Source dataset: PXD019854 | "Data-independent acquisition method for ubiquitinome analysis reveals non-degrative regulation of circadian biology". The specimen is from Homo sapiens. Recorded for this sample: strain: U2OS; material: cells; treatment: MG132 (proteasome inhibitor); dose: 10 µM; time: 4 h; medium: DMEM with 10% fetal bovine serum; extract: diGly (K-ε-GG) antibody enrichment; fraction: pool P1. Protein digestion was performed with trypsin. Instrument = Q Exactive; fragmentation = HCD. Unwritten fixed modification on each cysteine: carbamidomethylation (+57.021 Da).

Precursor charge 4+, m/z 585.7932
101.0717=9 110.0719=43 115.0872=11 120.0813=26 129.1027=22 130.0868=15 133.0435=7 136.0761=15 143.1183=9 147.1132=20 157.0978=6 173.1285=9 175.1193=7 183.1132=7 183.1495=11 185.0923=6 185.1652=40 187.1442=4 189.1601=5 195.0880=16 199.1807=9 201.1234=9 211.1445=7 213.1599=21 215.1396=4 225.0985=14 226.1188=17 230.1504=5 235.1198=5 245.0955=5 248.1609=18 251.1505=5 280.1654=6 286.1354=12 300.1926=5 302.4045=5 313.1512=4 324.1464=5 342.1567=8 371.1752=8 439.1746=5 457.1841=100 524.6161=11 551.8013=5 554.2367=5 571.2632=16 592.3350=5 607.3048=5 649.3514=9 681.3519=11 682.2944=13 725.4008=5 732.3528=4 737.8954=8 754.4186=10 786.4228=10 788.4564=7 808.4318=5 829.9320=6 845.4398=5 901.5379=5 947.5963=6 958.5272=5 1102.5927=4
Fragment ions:
- 147.1132: y1 +K
- 248.1609: y2 +T
- 592.3350: y6
- 1102.5927: y10
- 551.8013: y10++
- 681.3519: y12++ +CV
- 737.8954: y13++ +L
- 786.4228: y14++ +P
- 524.6161: y14+++
- 829.9320: y15++ +S
- 195.0880: b2 +HG
- 342.1567: b3 +F
- 457.1841: b4 +D
- 554.2367: b5 +P
- 682.2944: b6 +Q
- 129.1027: y1-H2O
- 130.0868: y1-NH3
- 230.1504: y2-H2O
- 788.4564: y8-CH4SO
- 901.5379: y9-CH4SO
- 649.3514: y12-CH4SO++
- 754.4186: y14-CH4SO++
- 324.1464: b3-H2O
- 439.1746: b4-H2O
- 157.0978: int. SP-CO
- 173.1285: int. LS-CO
- 183.1132: int. LS-H2O
- 183.1495: int. PL-CO
- 185.0923: int. SP
- 201.1234: int. LS
- 211.1445: int. PL
- 226.1188: int. PQ
- 251.1505: int. HI
- 313.1512: int. PQS
- 371.1752: int. PLC
- 607.3048: int. PLCVH
- 101.0717: imm Q
- 110.0719: imm H
- 120.0813: imm F
- 133.0435: imm C(cam)
Peptide: HGFDPQSPLCVHIM(+15.99)LSGTVTK [firm]
Chemical formula: C102H162N28O31S2
Precursor error: +1.5 ppm
Share of listed intensity explained: 69%
Bond coverage: 12 of 20
From protein: Protein CREG1 (CREG1, O75629)
Residues whose order the peaks leave open: H1-G2, C10-V11, H12-L15, S16-V19